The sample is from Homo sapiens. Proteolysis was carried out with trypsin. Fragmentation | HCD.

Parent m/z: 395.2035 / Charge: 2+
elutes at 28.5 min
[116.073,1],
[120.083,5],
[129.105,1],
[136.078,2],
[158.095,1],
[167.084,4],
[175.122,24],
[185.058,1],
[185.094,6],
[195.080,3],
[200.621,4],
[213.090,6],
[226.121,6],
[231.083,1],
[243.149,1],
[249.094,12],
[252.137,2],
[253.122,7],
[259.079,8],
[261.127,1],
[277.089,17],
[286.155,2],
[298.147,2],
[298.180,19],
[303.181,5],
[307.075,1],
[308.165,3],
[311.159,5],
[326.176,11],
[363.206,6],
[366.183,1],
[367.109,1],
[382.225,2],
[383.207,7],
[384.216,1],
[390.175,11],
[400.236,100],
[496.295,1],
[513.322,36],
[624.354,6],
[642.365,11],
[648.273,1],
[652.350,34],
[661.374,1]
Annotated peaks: [(175.12, "y1+"), (303.18, "y2+"), (400.24, "y3+"), (513.32, "y4+"), (642.37, "y5+"), (277.09, "b2+"), (390.18, "b3+"), (158.10, "y1-NH3+"), (286.16, "y2-NH3+"), (382.23, "y3-H2O+"), (383.21, "y3-NH3+"), (496.30, "y4-NH3+"), (624.35, "y5-H2O+"), (213.09, "b2-CH4SO+"), (259.08, "b2-H2O+"), (326.18, "b3-CH4SO+"), (249.09, "a2+"), (363.21, "parent-CH4SO++"), (226.12, "internal PQ")]
Assignment: M(+15.99)ELPQR
Certainty: secure, 99%
Modifications: oxidation on M1; Precursor mass error: +9.3 ppm; Share of listed intensity explained: 71%; Cleavages seen: 5 of 5; Protein: Multifunctional procollagen lysine hydroxylase and glycosyltransferase LH3 (PLOD3, O60568); Neutral mass: 788.392 Da; Residues the ladder does not order: none